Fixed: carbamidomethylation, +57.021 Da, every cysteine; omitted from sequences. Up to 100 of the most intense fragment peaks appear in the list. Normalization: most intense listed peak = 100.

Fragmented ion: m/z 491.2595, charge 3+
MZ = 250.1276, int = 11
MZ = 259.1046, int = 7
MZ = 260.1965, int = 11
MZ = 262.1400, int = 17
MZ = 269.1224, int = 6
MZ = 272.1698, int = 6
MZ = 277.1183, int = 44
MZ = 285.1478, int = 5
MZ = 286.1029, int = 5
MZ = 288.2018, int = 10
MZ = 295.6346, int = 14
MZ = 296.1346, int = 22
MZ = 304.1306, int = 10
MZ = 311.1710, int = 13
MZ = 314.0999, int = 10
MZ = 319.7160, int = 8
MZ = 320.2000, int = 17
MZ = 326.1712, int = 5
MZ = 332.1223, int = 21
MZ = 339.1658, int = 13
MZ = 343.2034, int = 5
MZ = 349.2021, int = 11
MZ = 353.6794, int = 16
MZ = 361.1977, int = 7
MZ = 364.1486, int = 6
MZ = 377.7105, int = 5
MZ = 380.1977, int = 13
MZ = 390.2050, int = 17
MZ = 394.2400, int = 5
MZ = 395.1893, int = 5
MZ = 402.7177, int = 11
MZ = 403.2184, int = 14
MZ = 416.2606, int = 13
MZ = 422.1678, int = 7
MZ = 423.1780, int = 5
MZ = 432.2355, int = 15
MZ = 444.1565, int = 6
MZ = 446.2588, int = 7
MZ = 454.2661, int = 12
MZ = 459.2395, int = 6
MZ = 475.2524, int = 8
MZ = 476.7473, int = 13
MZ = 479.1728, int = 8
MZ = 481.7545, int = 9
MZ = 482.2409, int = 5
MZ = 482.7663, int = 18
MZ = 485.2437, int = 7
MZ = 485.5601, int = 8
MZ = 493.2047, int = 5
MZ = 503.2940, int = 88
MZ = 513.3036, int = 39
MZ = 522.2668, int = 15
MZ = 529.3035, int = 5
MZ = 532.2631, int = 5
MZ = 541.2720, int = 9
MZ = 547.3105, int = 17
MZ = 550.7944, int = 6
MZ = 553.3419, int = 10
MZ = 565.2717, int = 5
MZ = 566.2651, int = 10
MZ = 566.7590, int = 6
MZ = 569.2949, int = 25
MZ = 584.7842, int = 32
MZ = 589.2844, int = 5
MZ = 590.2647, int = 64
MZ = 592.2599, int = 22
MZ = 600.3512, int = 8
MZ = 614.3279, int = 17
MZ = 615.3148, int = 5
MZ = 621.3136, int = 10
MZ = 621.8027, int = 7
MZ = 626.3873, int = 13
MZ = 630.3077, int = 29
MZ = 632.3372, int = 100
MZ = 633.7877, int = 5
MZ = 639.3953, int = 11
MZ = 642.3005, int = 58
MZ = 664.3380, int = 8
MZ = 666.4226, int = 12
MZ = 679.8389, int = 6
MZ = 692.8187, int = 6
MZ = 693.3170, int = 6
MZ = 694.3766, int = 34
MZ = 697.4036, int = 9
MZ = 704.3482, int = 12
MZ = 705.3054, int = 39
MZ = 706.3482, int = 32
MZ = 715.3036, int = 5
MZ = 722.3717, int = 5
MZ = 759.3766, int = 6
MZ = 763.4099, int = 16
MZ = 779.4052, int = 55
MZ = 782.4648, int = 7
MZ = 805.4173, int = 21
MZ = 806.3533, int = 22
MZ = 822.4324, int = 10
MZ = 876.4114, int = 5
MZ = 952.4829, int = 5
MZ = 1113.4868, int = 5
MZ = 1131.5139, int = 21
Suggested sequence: LVKPDLTDDNVDK, fairly confident
PTMs: none | Theoretical neutral mass: 1470.7566 Da | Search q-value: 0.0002 | From protein: Small ribosomal subunit protein bS6 (rpsF, Q1D291) | Taxon: Myxococcus xanthus | Peptide ends: one end was not made by the enzyme | Residues the ladder does not order: P4-D5, N10-V11, D12-K13
Annotated peaks: 705.3054 = y6, 630.3077 = y11²⁺, 806.3533 = y7, 1131.5139 = y10, 262.1400 = y2, 666.4226 = b6, 621.3136 = y11-H2O²⁺, 553.3419 = b5, 566.2651 = y10²⁺, 475.2524 = y4, 621.8027 = y11-NH3²⁺, 679.8389 = y12²⁺, 343.2034 = y3-H2O, 1113.4868 = y10-H2O

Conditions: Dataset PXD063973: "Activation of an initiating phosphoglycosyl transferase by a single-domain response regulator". Sample origin: Myxococcus xanthus DK 1622. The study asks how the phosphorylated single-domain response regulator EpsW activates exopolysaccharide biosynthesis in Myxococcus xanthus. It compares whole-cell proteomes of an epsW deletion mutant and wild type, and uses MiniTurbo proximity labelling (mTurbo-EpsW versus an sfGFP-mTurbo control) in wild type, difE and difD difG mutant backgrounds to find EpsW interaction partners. The sample: strain: DK1622 background; material: cells. Digestion protease: trypsin. Instrument and fragmentation method: Orbitrap Exploris 480, HCD.